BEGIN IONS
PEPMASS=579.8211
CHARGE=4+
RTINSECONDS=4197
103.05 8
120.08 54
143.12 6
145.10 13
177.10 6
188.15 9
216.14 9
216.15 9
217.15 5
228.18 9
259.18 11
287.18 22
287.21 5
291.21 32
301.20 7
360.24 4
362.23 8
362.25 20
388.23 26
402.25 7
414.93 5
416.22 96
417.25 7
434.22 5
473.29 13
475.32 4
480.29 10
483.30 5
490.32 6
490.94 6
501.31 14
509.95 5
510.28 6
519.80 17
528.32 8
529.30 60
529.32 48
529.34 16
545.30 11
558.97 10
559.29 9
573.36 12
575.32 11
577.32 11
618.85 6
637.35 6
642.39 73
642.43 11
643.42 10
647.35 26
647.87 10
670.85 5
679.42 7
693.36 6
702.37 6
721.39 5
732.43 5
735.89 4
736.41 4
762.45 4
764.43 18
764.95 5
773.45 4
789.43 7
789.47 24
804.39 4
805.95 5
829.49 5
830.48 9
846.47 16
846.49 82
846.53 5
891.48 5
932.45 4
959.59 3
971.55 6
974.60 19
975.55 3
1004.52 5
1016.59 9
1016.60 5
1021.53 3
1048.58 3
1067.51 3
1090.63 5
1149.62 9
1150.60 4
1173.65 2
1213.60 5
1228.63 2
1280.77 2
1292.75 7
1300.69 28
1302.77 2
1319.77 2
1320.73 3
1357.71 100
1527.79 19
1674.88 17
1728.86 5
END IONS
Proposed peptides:
  (+144.10)-AAEILFGLGFDK(+144.10)EM(+15.99)QAK(+144.10) (firm)
Molecular formula: C97[13C]9H170N23[15N]3O29S; Monoisotopic mass: 2315.2561 Da; Protein match: ABC transporter F family member 1 (ABCF1, Q9FJH6); Observed mass: 2315.255 Da; Order not fixed by the main ion series: A1-A2, F10-D11, K12-E13
Matched peaks: y1 291.21; y2 362.25; y3 490.32; y4 637.35; y6²⁺ 519.80; y8 1300.69; y9 1357.71; y10²⁺ 735.89; y10³⁺ 490.94; y11 1527.79; y12 1674.88; b2 287.18; b3 416.22; b4 529.32; b5 642.39; b6 789.47; b7 846.49; b9 1016.59; y3-NH3 473.29; y6-CH4SO 974.60; y9-NH3²⁺ 670.85; b16-H2O²⁺ 1004.52; a1 188.15; a2 259.18; a3 388.23; prec-H2O⁴⁺ 575.32; int. K(+144.10)E 402.25

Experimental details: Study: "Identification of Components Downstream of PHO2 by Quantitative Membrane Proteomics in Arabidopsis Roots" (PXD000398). The sample is from Arabidopsis thaliana. Conditions of this sample: material: root; fraction: SCX fraction 48. The peptides result from digestion with trypsin. Spectrometer: TripleTOF 5600.